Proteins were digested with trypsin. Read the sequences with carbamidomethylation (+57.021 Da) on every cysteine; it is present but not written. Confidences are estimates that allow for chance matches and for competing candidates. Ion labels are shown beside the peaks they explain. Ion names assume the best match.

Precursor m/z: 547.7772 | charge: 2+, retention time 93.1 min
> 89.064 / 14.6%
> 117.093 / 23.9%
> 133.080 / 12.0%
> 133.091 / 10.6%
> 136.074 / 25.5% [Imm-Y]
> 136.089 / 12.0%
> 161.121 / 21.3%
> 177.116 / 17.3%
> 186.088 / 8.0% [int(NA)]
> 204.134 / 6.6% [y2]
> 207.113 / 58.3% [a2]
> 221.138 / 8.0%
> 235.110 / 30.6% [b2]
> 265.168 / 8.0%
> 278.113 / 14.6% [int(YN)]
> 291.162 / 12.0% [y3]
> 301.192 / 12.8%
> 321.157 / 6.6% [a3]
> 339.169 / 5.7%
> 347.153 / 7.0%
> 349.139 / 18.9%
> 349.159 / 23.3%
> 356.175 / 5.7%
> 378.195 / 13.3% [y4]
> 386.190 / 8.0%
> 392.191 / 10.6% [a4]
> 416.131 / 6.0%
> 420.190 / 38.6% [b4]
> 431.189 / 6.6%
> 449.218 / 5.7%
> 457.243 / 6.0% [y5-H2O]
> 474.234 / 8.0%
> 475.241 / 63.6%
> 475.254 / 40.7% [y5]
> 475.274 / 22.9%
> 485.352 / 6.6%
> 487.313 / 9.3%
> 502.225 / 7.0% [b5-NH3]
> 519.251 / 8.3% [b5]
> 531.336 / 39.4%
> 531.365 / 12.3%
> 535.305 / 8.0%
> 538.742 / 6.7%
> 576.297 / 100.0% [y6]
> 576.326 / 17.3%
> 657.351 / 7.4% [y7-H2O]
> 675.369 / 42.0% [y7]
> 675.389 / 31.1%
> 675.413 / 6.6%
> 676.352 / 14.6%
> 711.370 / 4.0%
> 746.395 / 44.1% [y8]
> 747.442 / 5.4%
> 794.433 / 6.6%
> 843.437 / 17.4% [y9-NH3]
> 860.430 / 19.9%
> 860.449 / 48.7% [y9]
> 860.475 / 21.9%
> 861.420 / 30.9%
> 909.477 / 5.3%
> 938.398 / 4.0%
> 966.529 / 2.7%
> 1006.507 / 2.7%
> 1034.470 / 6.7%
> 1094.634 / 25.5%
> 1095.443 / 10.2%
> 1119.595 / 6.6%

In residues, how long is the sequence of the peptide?
The peptide has 11 residues.

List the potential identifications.
AYNAVTPSSGK, high, 99%

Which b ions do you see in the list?
b2, b4 and b5.

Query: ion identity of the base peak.
The ion observed at m/z 576.297 is y6. It represents the last 6 residues (TPSSGK), charge 1+.

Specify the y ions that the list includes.
y2, y3, y4, y5, y6, y7, y8 and y9.

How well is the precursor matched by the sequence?
The m/z calculates to 547.7775, so the error is -0.5 ppm.